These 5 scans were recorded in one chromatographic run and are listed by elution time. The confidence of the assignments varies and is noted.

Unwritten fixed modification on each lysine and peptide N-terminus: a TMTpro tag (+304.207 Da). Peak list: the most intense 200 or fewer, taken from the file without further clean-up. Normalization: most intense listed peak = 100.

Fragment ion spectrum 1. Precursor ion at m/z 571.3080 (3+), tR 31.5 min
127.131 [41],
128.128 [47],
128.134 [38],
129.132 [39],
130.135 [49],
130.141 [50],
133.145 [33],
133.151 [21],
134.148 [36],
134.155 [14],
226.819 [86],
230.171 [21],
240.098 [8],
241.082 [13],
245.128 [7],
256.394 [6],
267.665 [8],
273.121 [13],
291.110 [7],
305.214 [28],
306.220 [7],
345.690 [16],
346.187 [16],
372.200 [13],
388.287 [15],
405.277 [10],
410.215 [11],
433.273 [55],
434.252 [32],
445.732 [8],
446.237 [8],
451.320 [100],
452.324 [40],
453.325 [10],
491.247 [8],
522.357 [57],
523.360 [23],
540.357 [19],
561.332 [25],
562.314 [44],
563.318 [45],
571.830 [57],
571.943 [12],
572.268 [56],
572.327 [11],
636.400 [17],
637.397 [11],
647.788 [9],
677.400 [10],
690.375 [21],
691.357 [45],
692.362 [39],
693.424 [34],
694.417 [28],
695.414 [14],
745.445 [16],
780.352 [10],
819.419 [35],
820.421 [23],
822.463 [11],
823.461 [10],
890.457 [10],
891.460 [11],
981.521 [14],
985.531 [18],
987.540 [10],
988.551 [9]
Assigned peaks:
- 451.320: y1 +K
- 522.357: y2 +A
- 636.400: y3 +N
- 693.424: y4 +G
- 822.463: y5 +E
- 433.273: b1 +Q
- 562.314: b2 +Q(+0.98)
- 691.357: b3 +E
- 819.419: b4 +Q
- 890.457: b5 +A
- 405.277: a1
- 305.214: tag ion
- 127.131: tag reporter
- 128.128: tag reporter
- 128.134: tag reporter
- 129.132: tag reporter
- 130.135: tag reporter
- 130.141: tag reporter
- 133.145: tag reporter
- 133.151: tag reporter
- 134.148: tag reporter
- 134.155: tag reporter
- 306.220: tag ion isotope
- 452.324: y1 isotope
- 453.325: y1 2nd isotope
- 523.360: y2 isotope
- 692.362: b3 isotope
- 820.421: b4 isotope
- 823.461: y5 isotope
- 891.460: b5 isotope
Rank 1: QQ(+0.98)EQAEGNAK
ID confidence: 0.60
Runners-up: QQEQ(+0.98)AEGNAK - 0.25; Q(+0.98)QEQAEGNAK - 0.10
These differ only in where the modification sits.
Source protein: Peptidyl-prolyl cis-trans isomerase (fkpA, Q6MK44)

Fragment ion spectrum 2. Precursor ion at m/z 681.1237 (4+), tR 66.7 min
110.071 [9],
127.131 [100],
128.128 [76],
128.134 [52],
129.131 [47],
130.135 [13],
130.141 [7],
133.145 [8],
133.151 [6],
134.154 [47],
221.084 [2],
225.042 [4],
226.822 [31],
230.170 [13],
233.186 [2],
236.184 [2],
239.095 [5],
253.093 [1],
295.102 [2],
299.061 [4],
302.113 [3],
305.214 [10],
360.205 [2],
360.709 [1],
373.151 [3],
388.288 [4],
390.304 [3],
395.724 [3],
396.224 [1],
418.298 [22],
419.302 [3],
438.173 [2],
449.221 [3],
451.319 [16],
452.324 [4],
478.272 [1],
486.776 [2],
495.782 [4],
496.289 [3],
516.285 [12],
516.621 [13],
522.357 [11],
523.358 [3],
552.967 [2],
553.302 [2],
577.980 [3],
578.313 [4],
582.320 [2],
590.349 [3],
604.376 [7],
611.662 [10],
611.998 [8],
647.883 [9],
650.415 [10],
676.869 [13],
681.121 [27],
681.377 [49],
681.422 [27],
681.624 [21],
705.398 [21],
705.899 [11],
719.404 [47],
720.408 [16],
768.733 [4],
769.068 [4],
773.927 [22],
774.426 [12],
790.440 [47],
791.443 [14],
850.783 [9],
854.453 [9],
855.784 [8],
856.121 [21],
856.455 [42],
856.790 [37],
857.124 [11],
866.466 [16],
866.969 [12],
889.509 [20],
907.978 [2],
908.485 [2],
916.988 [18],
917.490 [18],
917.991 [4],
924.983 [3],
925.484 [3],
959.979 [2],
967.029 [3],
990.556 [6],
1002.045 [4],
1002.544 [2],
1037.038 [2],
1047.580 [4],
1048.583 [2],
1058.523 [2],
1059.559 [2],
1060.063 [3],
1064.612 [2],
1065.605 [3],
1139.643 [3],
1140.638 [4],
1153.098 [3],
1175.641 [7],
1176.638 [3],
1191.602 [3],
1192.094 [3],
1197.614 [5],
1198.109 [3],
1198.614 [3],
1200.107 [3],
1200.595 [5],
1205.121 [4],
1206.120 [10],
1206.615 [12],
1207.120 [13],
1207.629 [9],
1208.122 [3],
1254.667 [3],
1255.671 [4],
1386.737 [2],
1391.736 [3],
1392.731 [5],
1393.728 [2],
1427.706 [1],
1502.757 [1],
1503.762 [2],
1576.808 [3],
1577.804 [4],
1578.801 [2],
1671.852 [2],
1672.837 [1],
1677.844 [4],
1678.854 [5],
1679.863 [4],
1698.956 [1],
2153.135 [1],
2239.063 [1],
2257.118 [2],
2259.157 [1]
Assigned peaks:
- 451.319: y1 +K
- 522.357: y2 +A
- 650.415: y3 +Q
- 647.883: y6²⁺ +KD(-18.01)D
- 705.398: y7²⁺ +D
- 773.927: y8²⁺ +H
- 516.285: y8³⁺
- 866.466: y10²⁺ +GQ
- 577.980: y10³⁺
- 916.988: y11²⁺ +T
- 611.662: y11³⁺
- 1002.045: y13²⁺ +AV
- 1059.559: y14²⁺ +D
- 768.733: y15³⁺ +W
- 418.298: b1 +L
- 604.376: b2 +W
- 719.404: b3 +D
- 790.440: b4 +A
- 889.509: b5 +V
- 990.556: b6 +T
- 1047.580: b7 +G
- 1175.641: b8 +Q
- 907.978: y11-H2O²⁺
- 390.304: a1
- 676.869: p-NH3⁴⁺
- 681.121: p⁴⁺
- 253.093: int HD
- 302.113: int WD
- 373.151: int WDA
- 438.173: int GQHD
- 110.071: Imm-H
- 305.214: tag ion
- 127.131: tag reporter
- 128.128: tag reporter
- 128.134: tag reporter
- 129.131: tag reporter
- 130.135: tag reporter
- 130.141: tag reporter
- 133.145: tag reporter
- 133.151: tag reporter
- 134.154: tag reporter
- 419.302: b1 isotope
- 452.324: y1 isotope
- 516.621: y8³⁺ isotope
- 523.358: y2 isotope
- 578.313: y10³⁺ isotope
- 611.998: y11³⁺ isotope
- 681.377: p⁴⁺ isotope
- 681.624: p⁴⁺ 2nd isotope
- 705.899: y7²⁺ isotope
- 720.408: b3 isotope
- 769.068: y15³⁺ isotope
- 774.426: y8²⁺ isotope
- 791.443: b4 isotope
- 866.969: y10²⁺ isotope
- 908.485: y11-H2O²⁺ isotope
- 917.490: y11²⁺ isotope
- 917.991: y11²⁺ 2nd isotope
- 1002.544: y13²⁺ isotope
- 1048.583: b7 isotope
- 1060.063: y14²⁺ isotope
- 1176.638: b8 isotope
Rank 1: LWDAVTGQHDKD(-18.01)DQAK
ID confidence: 0.45
Runners-up: LWDAVTGQHDKDD(-18.01)QAK - 0.45
These differ only in where the modification sits.

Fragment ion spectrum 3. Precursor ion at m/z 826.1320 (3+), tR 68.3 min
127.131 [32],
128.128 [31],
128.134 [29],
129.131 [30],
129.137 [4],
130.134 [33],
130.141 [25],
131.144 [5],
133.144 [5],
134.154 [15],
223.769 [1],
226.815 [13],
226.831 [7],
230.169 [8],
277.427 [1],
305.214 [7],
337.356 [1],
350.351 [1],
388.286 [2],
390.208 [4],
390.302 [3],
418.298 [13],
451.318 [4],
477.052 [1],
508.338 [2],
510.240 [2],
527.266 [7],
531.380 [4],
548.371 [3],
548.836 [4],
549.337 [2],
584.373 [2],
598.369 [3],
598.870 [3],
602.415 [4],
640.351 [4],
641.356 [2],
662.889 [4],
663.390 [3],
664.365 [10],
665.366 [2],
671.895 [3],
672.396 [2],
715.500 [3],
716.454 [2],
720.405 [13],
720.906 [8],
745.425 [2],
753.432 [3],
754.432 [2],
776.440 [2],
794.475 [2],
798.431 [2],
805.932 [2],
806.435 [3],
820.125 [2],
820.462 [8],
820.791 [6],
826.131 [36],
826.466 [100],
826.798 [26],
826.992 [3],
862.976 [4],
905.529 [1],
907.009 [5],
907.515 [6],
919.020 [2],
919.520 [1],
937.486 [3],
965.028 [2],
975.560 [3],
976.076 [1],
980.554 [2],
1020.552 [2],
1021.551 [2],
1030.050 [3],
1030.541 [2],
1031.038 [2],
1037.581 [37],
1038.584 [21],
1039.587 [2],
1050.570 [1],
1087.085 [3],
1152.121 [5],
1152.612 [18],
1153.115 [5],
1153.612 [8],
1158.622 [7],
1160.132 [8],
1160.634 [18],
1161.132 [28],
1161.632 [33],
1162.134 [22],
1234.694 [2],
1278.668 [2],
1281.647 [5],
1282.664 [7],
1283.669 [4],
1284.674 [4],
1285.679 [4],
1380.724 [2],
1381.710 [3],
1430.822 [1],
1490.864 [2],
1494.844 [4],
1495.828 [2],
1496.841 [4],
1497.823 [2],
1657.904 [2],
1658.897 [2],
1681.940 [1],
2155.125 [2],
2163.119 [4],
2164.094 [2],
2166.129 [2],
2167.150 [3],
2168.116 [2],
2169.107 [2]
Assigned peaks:
- 390.208: y3 +TNR
- 527.266: y4 +H
- 640.351: y5 +L
- 753.432: y6 +I
- 980.554: y8 +NI
- 1037.581: y9 +G
- 1152.612: y10 +N(+0.98)
- 1281.647: y11 +E
- 1380.724: y12 +V
- 907.009: y13²⁺ +K
- 1030.050: y15²⁺ +MD
- 418.298: b1 +L
- 664.365: b3 +MD
- 548.836: b4²⁺ +K
- 598.369: b5²⁺ +V
- 662.889: b6²⁺ +E
- 720.405: b7²⁺ +N(+0.98)
- 1496.841: b8 +G
- 805.932: b9²⁺ +N
- 919.020: b11²⁺ +II
- 975.560: b12²⁺ +L
- 510.240: y4-NH3
- 1020.552: y9-NH3
- 390.302: a1
- 820.125: p-H2O³⁺
- 820.462: p-NH3³⁺
- 826.131: p³⁺
- 776.440: int DKVE
- 305.214: tag ion
- 127.131: tag reporter
- 128.128: tag reporter
- 128.134: tag reporter
- 129.131: tag reporter
- 129.137: tag reporter
- 130.134: tag reporter
- 130.141: tag reporter
- 131.144: tag reporter
- 133.144: tag reporter
- 134.154: tag reporter
- 549.337: b4²⁺ isotope
- 598.870: b5²⁺ isotope
- 641.356: y5 isotope
- 663.390: b6²⁺ isotope
- 665.366: b3 isotope
- 720.906: b7²⁺ isotope
- 754.432: y6 isotope
- 806.435: b9²⁺ isotope
- 820.791: p-NH3³⁺ isotope
- 826.466: p³⁺ isotope
- 826.798: p³⁺ 2nd isotope
- 907.515: y13²⁺ isotope
- 919.520: b11²⁺ isotope
- 1021.551: y9-NH3 isotope
- 1038.584: y9 isotope
- 1039.587: y9 2nd isotope
- 1153.612: y10 isotope
Rank 1: LMDKVEN(+0.98)GNIILHTNR
ID confidence: 0.99
Runners-up: none found
Elemental formula: C95[13C]14H184N26[15N]4O32S
Calculated monoisotopic mass: 2475.3765 Da
Intensity explained: 69%
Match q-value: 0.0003

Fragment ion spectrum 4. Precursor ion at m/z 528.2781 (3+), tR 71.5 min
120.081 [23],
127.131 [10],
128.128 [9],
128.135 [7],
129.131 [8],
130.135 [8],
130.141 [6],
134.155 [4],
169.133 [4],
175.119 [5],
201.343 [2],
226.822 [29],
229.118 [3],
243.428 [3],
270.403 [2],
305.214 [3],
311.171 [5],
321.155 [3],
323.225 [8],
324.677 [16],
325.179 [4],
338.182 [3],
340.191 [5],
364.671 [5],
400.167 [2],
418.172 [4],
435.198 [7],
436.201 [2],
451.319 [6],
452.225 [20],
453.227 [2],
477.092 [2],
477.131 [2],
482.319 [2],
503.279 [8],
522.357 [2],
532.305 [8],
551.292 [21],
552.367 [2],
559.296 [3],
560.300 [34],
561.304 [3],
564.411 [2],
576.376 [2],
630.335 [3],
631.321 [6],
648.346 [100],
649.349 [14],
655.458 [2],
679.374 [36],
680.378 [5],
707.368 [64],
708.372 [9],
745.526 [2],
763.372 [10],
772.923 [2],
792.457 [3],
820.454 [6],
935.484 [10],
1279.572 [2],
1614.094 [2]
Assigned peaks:
- 175.119: y1 +R
- 338.182: y2 +Y
- 452.225: y3 +N
- 551.292: y4 +V
- 648.346: y5 +P
- 324.677: y5²⁺
- 763.372: y6 +D
- 503.279: b2 +Q(-17.03)S
- 560.300: b3 +G
- 707.368: b4 +F
- 820.454: b5 +L
- 935.484: b6 +D
- 321.155: y2-NH3
- 435.198: y3-NH3
- 631.321: y5-NH3
- 532.305: a3
- 679.374: a4
- 792.457: a5
- 229.118: int LD
- 311.171: int PVN
- 120.081: Imm-F
- 305.214: tag ion
- 127.131: tag reporter
- 128.128: tag reporter
- 128.135: tag reporter
- 129.131: tag reporter
- 130.135: tag reporter
- 130.141: tag reporter
- 134.155: tag reporter
- 325.179: y5²⁺ isotope
- 436.201: y3-NH3 isotope
- 453.227: y3 isotope
- 561.304: b3 isotope
- 649.349: y5 isotope
- 680.378: a4 isotope
- 708.372: b4 isotope
Rank 1: Q(-17.03)SGFLDPVNYR
ID confidence: 0.75
Runners-up: something unlisted - 0.25

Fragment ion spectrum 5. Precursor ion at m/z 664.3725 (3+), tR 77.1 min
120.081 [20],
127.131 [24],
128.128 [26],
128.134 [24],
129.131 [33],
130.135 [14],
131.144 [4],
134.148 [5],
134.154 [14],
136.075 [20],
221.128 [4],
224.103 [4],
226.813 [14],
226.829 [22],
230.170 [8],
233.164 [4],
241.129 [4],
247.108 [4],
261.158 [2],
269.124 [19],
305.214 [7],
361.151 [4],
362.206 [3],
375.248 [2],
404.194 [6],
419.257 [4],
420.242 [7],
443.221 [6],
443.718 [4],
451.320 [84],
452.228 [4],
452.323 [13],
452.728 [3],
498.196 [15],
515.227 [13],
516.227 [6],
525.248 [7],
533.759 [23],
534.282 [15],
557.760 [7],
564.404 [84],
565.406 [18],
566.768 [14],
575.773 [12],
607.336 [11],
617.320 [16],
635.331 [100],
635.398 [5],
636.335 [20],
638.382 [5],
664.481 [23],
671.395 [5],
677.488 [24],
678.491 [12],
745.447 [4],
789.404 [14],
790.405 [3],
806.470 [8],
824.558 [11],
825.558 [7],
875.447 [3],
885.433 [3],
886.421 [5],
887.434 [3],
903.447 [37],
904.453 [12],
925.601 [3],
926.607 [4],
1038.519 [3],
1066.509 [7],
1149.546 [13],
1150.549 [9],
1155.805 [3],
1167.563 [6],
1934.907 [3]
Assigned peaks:
- 451.320: y1 +K
- 564.404: y2 +L
- 677.488: y3 +I
- 824.558: y4 +F
- 925.601: y5 +T
- 420.242: b1 +N(+0.98)
- 534.282: b2 +N
- 635.331: b3 +T
- 789.404: b5 +PG
- 903.447: b6 +N
- 1066.509: b7 +Y
- 1167.563: b8 +T
- 617.320: b3-H2O
- 885.433: b6-H2O
- 886.421: b6-NH3
- 1149.546: b8-H2O
- 607.336: a3
- 1038.519: a7
- 233.164: int FI-CO
- 261.158: int FI
- 269.124: int PGN
- 362.206: int TFI
- 120.081: Imm-F
- 136.075: Imm-Y
- 305.214: tag ion
- 127.131: tag reporter
- 128.128: tag reporter
- 128.134: tag reporter
- 129.131: tag reporter
- 130.135: tag reporter
- 131.144: tag reporter
- 134.148: tag reporter
- 134.154: tag reporter
- 452.323: y1 isotope
- 565.406: y2 isotope
- 636.335: b3 isotope
- 678.491: y3 isotope
- 790.405: b5 isotope
- 825.558: y4 isotope
- 904.453: b6 isotope
- 1150.549: b8-H2O isotope
Rank 1: N(+0.98)NTPGNYTFILK
ID confidence: 0.75
Runners-up: NN(+0.98)TPGNYTFILK - 0.25
These differ only in where the modification sits.

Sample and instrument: The digesting enzyme was trypsin. Measured on Orbitrap Fusion Lumos.